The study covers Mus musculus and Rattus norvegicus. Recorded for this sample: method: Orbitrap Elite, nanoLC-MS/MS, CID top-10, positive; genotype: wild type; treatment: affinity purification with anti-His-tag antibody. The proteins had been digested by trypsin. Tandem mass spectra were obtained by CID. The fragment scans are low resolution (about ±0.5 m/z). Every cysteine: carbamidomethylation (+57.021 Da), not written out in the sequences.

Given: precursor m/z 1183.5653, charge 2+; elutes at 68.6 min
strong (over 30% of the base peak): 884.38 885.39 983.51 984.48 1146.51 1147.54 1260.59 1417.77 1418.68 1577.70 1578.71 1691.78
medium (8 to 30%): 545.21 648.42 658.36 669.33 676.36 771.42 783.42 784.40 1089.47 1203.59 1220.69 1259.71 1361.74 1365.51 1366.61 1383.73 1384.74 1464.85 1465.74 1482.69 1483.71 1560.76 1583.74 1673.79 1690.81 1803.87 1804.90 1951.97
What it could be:
1. SAGEAFIICGTLYVTNGYSGGTK - high, 90%
PTMs: only the fixed ones
Molecular formula: C104H160N26O35S
Error: -4.2 ppm
Explained intensity: 47%
Bonds covered: 10 of 22
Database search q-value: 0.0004
Precursor neutral mass: 2365.116 Da
Order not shown by the fragments: S1-F6, G10-T11, G17-K23
Annotation: 669.33 y7; 783.42 y8; 884.38 y9; 983.51 y10; 1146.51 y11; 1259.71 y12; 1417.77 y14; 1577.70 y15; 1690.81 y16; 1803.87 y17; 676.36 b7; 1220.69 b12; 1383.73 b13; 1482.69 b14; 1583.74 b15; 1560.76 y15-NH3; 1673.79 y16-NH3; 545.21 b6-H2O; 658.36 b7-H2O; 771.42 b8-H2O; 1089.47 b11-H2O; 1203.59 b12-NH3; 1464.85 b14-H2O; 648.42 a7; 1384.74 b13 13C; 1465.74 b14-H2O 13C